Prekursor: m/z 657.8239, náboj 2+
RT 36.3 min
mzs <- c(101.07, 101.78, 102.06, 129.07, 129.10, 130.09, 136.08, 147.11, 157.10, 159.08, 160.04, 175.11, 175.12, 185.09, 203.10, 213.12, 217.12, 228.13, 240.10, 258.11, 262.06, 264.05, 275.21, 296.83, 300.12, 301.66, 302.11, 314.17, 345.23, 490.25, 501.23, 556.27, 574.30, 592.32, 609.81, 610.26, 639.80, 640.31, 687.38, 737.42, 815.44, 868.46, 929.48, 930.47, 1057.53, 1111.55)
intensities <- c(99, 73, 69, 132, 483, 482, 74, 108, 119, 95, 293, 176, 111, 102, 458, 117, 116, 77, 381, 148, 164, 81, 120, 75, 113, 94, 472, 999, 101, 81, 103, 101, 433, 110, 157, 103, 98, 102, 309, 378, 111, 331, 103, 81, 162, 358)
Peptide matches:
1. EQQNQLDNGIR (98%)
Modifications: none
Calculated monoisotopic mass: 1313.6324 Da
Backbone bonds with an ion: 7 of 10
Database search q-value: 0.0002
Protein match: Peptidyl-tRNA hydrolase (pth, A0A3S6QMI0)
Taxon: Liquorilactobacillus hordei
Neutral mass: 1313.633 Da
Order not fixed by the main ion series: E1-Q2, D7-N8, G9-I10
What each peak is: immonium Q = 101.07, a1 = 102.06, y1 = 175.12, b2-H2O = 240.10, b2 = 258.11, y3 = 345.23, y5-H2O = 556.27, y5 = 574.30, b5-H2O = 610.26, y6 = 687.38, y7 = 815.44, y8 = 929.48, y9 = 1057.53

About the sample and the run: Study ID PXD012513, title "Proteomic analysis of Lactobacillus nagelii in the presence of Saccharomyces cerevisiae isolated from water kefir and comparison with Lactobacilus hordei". Sample conditions: organism: Liquorilactobacillus hordei; strain: TMW 1.1822; material: whole culture cells; treatment: none (single culture); time: 10 hour; medium: water kefir medium. The proteins were cleaved with trypsin. How were the spectra acquired? On Q Exactive HF, using HCD.